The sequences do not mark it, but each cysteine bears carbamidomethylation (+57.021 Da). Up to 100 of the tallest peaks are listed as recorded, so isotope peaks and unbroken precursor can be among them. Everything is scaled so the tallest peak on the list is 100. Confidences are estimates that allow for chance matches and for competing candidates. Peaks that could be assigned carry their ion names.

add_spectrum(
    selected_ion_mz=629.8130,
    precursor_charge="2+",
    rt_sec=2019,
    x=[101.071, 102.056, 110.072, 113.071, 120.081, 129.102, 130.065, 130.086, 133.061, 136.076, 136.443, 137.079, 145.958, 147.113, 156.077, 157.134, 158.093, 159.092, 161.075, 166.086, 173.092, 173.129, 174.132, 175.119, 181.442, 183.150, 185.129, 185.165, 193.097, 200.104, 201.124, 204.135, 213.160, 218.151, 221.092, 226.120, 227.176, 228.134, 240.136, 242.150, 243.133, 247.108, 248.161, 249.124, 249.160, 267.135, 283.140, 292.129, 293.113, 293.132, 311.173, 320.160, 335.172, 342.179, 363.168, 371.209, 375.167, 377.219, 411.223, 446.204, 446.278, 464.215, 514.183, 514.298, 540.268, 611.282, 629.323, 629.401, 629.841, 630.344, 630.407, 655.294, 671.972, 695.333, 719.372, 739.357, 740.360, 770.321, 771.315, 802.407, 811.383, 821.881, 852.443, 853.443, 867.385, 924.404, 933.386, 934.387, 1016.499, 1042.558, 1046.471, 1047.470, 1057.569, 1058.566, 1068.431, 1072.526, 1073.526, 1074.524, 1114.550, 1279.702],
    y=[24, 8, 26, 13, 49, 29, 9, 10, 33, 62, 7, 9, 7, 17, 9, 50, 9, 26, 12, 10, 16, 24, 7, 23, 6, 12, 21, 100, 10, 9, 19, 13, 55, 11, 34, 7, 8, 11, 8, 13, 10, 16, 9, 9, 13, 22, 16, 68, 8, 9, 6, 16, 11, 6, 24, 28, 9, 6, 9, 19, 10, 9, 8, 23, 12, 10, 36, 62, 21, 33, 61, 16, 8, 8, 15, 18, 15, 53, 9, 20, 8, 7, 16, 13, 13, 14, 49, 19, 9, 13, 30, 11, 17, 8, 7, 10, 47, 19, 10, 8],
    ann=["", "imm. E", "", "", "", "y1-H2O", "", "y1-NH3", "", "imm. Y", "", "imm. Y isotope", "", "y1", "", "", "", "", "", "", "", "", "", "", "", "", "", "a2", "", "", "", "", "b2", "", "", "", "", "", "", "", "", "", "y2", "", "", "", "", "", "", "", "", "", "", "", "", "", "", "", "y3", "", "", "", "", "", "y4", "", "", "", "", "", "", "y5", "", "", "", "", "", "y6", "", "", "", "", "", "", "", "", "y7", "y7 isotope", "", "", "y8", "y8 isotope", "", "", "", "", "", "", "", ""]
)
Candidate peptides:
* VIIYDDEYTK [high, 99%]
Modifications: none; Mass error: -1.1 ppm; Intensity explained: 26%; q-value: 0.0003; Organism: Mycobacterium tuberculosis; Precursor neutral mass: 1257.611 Da; Order not fixed by the main ion series: V1-I2

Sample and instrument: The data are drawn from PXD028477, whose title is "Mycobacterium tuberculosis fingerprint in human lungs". Species in the dataset: Homo sapiens and Mycobacterium tuberculosis H37Rv. Experimental condition: material: exhaled breath condensate; extract: total protein, trypsin digest. The protease here was trypsin. Instrument of acquisition: Q Exactive HF-X.